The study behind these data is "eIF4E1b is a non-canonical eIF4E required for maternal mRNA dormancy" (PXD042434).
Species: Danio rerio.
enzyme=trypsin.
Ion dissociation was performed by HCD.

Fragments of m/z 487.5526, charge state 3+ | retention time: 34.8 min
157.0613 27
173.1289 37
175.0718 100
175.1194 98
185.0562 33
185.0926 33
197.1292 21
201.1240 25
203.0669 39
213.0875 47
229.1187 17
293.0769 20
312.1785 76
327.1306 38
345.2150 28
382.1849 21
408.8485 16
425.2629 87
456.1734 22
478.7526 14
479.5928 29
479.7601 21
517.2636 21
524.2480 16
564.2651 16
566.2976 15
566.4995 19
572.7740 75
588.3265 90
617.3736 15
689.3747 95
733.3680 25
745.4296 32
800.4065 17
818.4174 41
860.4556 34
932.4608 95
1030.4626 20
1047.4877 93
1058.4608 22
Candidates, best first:
* DSNPDNETYLHR	very strong
PTMs: none; Intensity explained: 72%; Source protein: RNA helicase (ddx19a, B3DFU8); Location: 407-418; Taxon: Danio rerio
Ion assignments:
175.1194,y1
312.1785,y2
425.2629,y3
588.3265,y4
689.3747,y5
818.4174,y6
932.4608,y7
1047.4877,y8
524.2480,y8 2+
572.7740,y9 2+
382.1849,y9 3+
203.0669,b2
800.4065,y6-H2O
1030.4626,y8-NH3
564.2651,y9-NH3 2+
185.0562,b2-H2O
175.0718,a2
185.0926,PD-CO internal
213.0875,PD internal
327.1306,NPD internal
456.1734,PDNE internal